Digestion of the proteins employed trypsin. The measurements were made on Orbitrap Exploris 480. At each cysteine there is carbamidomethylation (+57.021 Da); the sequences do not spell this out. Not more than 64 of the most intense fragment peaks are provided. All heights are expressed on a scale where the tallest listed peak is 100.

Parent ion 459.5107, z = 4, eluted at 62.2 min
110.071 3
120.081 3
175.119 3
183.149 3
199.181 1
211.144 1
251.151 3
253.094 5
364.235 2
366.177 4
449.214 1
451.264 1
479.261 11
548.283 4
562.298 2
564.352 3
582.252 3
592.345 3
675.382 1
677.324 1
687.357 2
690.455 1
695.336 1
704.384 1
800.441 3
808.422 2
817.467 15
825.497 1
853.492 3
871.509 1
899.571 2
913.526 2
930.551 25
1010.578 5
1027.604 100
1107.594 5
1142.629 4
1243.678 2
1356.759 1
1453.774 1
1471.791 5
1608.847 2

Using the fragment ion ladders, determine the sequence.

The precursor is at m/z 459.5107, its charge is 4+, and its neutral mass is 1834.014 Da.

y ladder from the C-terminus, baseline water + proton = 19.018:
y1 175.119: +156.101 = R
y ion 548.283: +373.164 = an unresolved gap
y ion 704.384: +156.101 = R
y ion 817.467: +113.083 = L/I
y ion 930.551: +113.084 = L/I
y ion 1027.604: +97.053 = P
y ion 1142.629: +115.025 = D
y ion 1243.678: +101.049 = T
y ion 1356.759: +113.081 = L/I
y ion 1471.791: +115.032 = D
y ion 1608.847: +137.056 = H
Gap from the last y ion to MH+: 226.17 = tentatively L/I + L/I

b ladder from the N-terminus, baseline proton = 1.007:
b ion 364.235: +363.228 = an unresolved gap
b ion 479.261: +115.026 = D
b ion 592.345: +113.084 = L/I
b ion 808.422: +216.077 = possibly D + T, or E + S (order not shown)

These singly charged ions give only part of the sequence: [226.17]HDLTDPLLR[373.164]R. L is written for L/I.

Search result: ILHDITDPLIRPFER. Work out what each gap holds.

226.17 = IL (calculated 226.168)
373.164 = PFE (calculated 373.164)
The whole peptide comes to 1834.010 Da, against 1834.014 measured.

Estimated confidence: secure, 99%
Fragment ions: 1027.604 is y8; 930.551 is y7; 817.467 is y6; 479.261 is b4; 1471.791 is y12; 1010.578 is y8-NH3; 253.094 is int. HD; 548.283 is y4; 1142.629 is y9; 366.177 is int. LHD; 800.441 is y6-NH3; 175.119 is y1; 592.345 is b5; 110.071 is imm H; 183.149 is int. PL-CO; 251.151 is int. LH; 120.081 is imm F; 564.352 is a5; 1608.847 is y13; 808.422 is b7; 1243.678 is y10; 913.526 is y7-NH3; 364.235 is b3; 687.357 is y5-NH3; 211.144 is int. PL; 451.264 is a4; 1356.759 is y11; 675.382 is b6-H2O; 199.181 is a2; 704.384 is y5; 1453.774 is y12-H2O